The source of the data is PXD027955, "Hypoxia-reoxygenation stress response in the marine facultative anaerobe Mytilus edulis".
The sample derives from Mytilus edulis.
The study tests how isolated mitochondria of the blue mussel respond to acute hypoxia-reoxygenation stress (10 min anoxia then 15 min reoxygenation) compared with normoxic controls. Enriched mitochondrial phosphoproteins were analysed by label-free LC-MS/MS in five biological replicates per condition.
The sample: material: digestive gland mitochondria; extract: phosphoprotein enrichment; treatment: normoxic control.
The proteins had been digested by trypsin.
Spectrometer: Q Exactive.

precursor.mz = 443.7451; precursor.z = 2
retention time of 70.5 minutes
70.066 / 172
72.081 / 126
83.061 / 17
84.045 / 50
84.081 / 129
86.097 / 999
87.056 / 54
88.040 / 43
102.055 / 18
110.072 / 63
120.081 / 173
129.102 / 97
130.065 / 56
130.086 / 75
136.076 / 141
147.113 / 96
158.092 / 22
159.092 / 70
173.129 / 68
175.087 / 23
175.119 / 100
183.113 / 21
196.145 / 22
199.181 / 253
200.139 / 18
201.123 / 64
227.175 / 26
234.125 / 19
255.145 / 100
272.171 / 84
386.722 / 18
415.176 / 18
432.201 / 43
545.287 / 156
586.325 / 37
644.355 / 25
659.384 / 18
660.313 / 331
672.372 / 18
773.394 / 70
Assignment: LLDLC[Carbamidomethyl]PR
Estimated confidence: secure, 99%
PTMs: carbamidomethylation on C5
Explained intensity: 61%
Cleavages seen: 6 of 6
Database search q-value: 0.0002
Precursor neutral mass: 885.476 Da
Stretches of unproven order: none
Ion assignments: 86.097: imm L/I, 660.313: y5, 199.181: a2, 70.066: imm P, 545.287: y4, 255.145: y2-NH3, 175.119: y1, 272.171: y2, 773.394: y6, 432.201: y3, 88.040: imm D, 227.175: b2, 158.092: y1-NH3, 415.176: y3-NH3